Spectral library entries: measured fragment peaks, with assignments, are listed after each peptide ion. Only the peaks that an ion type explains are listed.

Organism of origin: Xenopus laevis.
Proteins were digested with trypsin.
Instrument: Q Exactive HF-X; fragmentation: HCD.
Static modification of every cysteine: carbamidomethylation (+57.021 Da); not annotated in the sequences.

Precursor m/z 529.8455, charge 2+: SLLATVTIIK
129.10 Th / 18 [y1-18]
130.09 Th / 2 [y1-17]
147.11 Th / 11 [y1]
157.13 Th / 6 [internal-LA-28]
173.13 Th / 100 [a2]
185.13 Th / 5 [internal-LA]
187.14 Th / 3 [internal-TI-28]
197.13 Th / 3 [internal-TI-18]
199.18 Th / 6 [internal-LL-28]
201.12 Th / 52 [b2]
215.14 Th / 6 [internal-TI]
227.18 Th / 3 [internal-LL]
260.20 Th / 9 [y2]
302.17 Th / 2 [internal-TVT]
314.21 Th / 9 [b3]
373.21 Th / 5 [internal-ATVT]
373.28 Th / 5 [y3]
415.26 Th / 2 [internal-TVTI]
468.28 Th / 16 [b5-18]
474.33 Th / 10 [y4]
486.29 Th / 5 [b5]
573.40 Th / 4 [y5]
674.45 Th / 22 [y6]
727.47 Th / 5 [y7-18]
745.48 Th / 31 [y7]
840.56 Th / 4 [y8-18]
858.57 Th / 26 [y8]
Conf.: 0.99

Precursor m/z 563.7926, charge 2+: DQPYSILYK
101.07 Th / 12 [immonium Q]
129.10 Th / 100 [y1-18]
130.09 Th / 16 [y1-17]
136.08 Th / 66 [immonium Y]
147.11 Th / 39 [y1]
216.10 Th / 14 [a2]
226.08 Th / 13 [b2-18]
227.07 Th / 40 [b2-17]
244.09 Th / 52 [b2]
310.18 Th / 29 [y2]
330.14 Th / 14 [internal-PYS-18]
348.15 Th / 36 [internal-PYS]
423.26 Th / 23 [y3]
433.24 Th / 17 [y7-18(2+)]
442.25 Th / 23 [y7(2+)]
461.24 Th / 21 [internal-PYSI]
536.34 Th / 13 [y4]
574.32 Th / 15 [internal-PYSIL]
623.37 Th / 27 [y5]
737.39 Th / 11 [internal-PYSILY]
786.44 Th / 31 [y6]
883.49 Th / 88 [y7]
Conf.: 0.99

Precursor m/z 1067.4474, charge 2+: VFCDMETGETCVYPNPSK
120.08 Th / 18 [immonium F]
129.10 Th / 6 [y1-18]
133.04 Th / 22 [immonium C(cam)]
147.11 Th / 6 [y1]
185.09 Th / 3 [internal-PS]
212.10 Th / 8 [internal-PN]
219.15 Th / 26 [a2]
234.14 Th / 4 [y2]
247.14 Th / 18 [b2]
276.06 Th / 26 [internal-CD]
308.11 Th / 5 [internal-FC]
313.19 Th / 5 [y3-18]
331.20 Th / 52 [y3]
361.15 Th / 3 [internal-TCV]
375.17 Th / 3 [internal-YPN]
376.11 Th / 4 [internal-DME]
407.10 Th / 14 [internal-CDM]
407.17 Th / 8 [b3]
423.13 Th / 19 [internal-FCD]
428.21 Th / 2 [y4-17]
445.24 Th / 6 [y4]
522.20 Th / 16 [b4]
524.28 Th / 3 [y5-18]
525.27 Th / 9 [y5-17]
536.15 Th / 11 [internal-CDME]
542.29 Th / 100 [y5]
625.25 Th / 3 [a5]
653.24 Th / 4 [b5]
688.33 Th / 4 [y6-17]
705.35 Th / 39 [y6]
782.28 Th / 4 [b6]
804.42 Th / 7 [y7]
940.36 Th / 3 [b8]
964.45 Th / 12 [y8]
1065.50 Th / 15 [y9]
1194.55 Th / 4 [y10]
1251.56 Th / 25 [y11]
1352.61 Th / 27 [y12]
1463.65 Th / 5 [y13-18]
1481.65 Th / 16 [y13]
1612.69 Th / 5 [y14]
1727.72 Th / 9 [y15]
Conf.: 0.99

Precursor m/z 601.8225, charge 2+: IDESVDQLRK
102.06 Th / 16 [immonium E]
129.10 Th / 30 [y1-18]
147.11 Th / 32 [y1]
201.12 Th / 50 [a2]
229.12 Th / 83 [b2]
303.21 Th / 15 [y2]
332.11 Th / 17 [internal-DES]
358.16 Th / 17 [b3]
423.24 Th / 14 [y7(2+)]
478.76 Th / 32 [y8-18(2+)]
487.77 Th / 35 [y8(2+)]
544.36 Th / 47 [y4]
545.28 Th / 47 [y9(2+)]
659.38 Th / 76 [y5]
758.45 Th / 45 [y6]
845.48 Th / 90 [y7]
956.52 Th / 13 [y8-18]
974.52 Th / 59 [y8]
1089.55 Th / 100 [y9]
Conf.: 0.99

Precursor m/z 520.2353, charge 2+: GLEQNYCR
101.07 Th / 11 [immonium Q]
102.06 Th / 19 [immonium E]
112.09 Th / 5 [immonium R-17]
133.04 Th / 6 [immonium C(cam)]
136.08 Th / 23 [immonium Y]
143.12 Th / 100 [a2]
158.09 Th / 4 [y1-17]
171.11 Th / 31 [b2]
175.12 Th / 28 [y1]
318.12 Th / 4 [y2-17]
335.15 Th / 19 [y2]
498.21 Th / 22 [y3]
595.23 Th / 5 [y4-17]
612.26 Th / 36 [y4]
723.29 Th / 10 [y5-17]
740.31 Th / 34 [y5]
851.34 Th / 9 [y6-18]
869.36 Th / 44 [y6]
Conf.: 0.99

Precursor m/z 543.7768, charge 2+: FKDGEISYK
101.11 Th / 2 [immonium K]
102.06 Th / 2 [immonium E]
120.08 Th / 29 [immonium F]
129.10 Th / 100 [y1-18]
130.09 Th / 11 [y1-17]
136.08 Th / 12 [immonium Y]
147.11 Th / 15 [y1]
173.13 Th / 4 [internal-IS-28]
187.07 Th / 1 [internal-GE]
201.12 Th / 5 [internal-IS]
215.14 Th / 3 [internal-EI-28]
243.13 Th / 2 [internal-EI]
259.14 Th / 2 [b2-17]
276.17 Th / 6 [b2]
302.10 Th / 7 [internal-DGE]
310.18 Th / 9 [y2]
391.20 Th / 1 [b3]
397.21 Th / 13 [y3]
415.18 Th / 2 [internal-DGEI]
461.73 Th / 4 [y8-17(2+)]
470.24 Th / 11 [y8(2+)]
510.29 Th / 6 [y4]
690.35 Th / 1 [b6]
696.36 Th / 10 [y6]
777.38 Th / 2 [b7]
793.37 Th / 3 [y7-18]
794.36 Th / 1 [y7-17]
811.38 Th / 44 [y7]
939.48 Th / 5 [y8]
Conf.: 0.99